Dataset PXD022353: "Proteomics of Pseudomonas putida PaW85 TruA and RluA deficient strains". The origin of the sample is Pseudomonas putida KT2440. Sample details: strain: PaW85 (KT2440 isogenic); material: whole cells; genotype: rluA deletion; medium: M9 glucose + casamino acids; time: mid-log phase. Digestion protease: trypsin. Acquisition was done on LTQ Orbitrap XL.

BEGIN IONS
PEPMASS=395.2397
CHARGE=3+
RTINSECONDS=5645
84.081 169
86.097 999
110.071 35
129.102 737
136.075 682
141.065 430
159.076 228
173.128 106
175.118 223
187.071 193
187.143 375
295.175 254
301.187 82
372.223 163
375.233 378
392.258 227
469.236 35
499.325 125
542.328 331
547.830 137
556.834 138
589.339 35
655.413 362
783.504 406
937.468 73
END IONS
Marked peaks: 301.187 (y3), 372.223 (y4), 542.328 (y6), 655.413 (y7), 783.504 (y8), 392.258 (y8^2), 499.325 (y10^2), 556.834 (y11^2), 187.071 (b2), 129.102 (y1-H2O), 547.830 (y11-H2O^2), 159.076 (a2), 84.081 (Imm-K-NH3), 86.097 (Imm-L/I)
Ranking:
1) ADTIKIGIAGPK (confidence 99%)
Elemental formula: C53H94N14O16 | Precursor mass error: +0.0 ppm | Source protein: Branched-chain amino acids ABC transporter-periplasmic leucine binding subunit (livK, Q88NR4) | Residues: 23-34 | Specificity: one end was not made by the enzyme